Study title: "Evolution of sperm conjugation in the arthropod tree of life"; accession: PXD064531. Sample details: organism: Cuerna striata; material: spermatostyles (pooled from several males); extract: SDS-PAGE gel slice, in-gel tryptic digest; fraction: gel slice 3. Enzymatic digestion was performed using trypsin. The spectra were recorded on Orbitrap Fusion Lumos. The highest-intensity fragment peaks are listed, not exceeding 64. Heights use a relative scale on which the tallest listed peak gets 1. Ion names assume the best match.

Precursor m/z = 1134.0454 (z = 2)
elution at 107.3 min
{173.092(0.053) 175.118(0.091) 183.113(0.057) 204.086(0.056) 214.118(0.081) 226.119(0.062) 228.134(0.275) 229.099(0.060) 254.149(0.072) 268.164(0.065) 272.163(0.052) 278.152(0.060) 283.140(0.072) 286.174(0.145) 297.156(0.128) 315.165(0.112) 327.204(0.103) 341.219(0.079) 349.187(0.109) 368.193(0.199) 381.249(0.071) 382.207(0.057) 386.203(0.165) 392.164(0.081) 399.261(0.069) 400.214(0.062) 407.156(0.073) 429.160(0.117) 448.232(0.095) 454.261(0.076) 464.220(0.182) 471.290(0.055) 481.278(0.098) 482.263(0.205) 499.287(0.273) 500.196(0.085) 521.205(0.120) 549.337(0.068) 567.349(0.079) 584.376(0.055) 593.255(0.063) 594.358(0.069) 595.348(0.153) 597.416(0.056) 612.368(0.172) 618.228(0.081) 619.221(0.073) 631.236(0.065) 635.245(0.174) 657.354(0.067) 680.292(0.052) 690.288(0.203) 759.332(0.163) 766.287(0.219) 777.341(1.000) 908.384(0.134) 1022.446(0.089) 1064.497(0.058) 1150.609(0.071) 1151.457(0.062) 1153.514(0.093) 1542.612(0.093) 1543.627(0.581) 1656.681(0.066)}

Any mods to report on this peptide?
Yes, it carries deamidation on N17.

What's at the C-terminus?
Lysine (K).

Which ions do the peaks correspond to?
{"int. TA": 173.092, "int. NV": 214.118, "b2": 228.134, "int. PM": 229.099, "int. TAL-18": 268.164, "y2": 278.152, "int. TAL": 286.174, "int. NVT-18": 297.156, "int. NVT": 315.165, "b3": 327.204, "y3": 349.187, "int. NVTA": 386.203, "int. PMY": 392.164, "int. TALL": 399.261, "int. YEN": 407.156, "int. PSEN[Deamidated]": 429.160, "y4": 464.220, "a5": 471.290, "b5-18": 481.278, "b5-17": 482.263, "b5": 499.287, "int. PSEN[Deamidated]A": 500.196, "int. PMYE": 521.205, "a6": 584.376, "y5": 593.255, "b6-18": 594.358, "b6-17": 595.348, "b6": 612.368, "int. PSEN[Deamidated]AM": 631.236, "int. PMYEN": 635.245, "y6": 680.292, "y7-18": 759.332, "int. PMYENM": 766.287, "y7": 777.341, "y8": 908.384, "y9": 1022.446, "y10": 1151.457, "y13": 1542.612}

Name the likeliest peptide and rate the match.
{"INVTALLPMYENMPSEN[Deamidated]AMK": "99%"}

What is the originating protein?
Cytosol aminopeptidase (g.14109, A0A1B6FE83, Cuerna arida), residues 335 to 354.

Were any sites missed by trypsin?
No, none.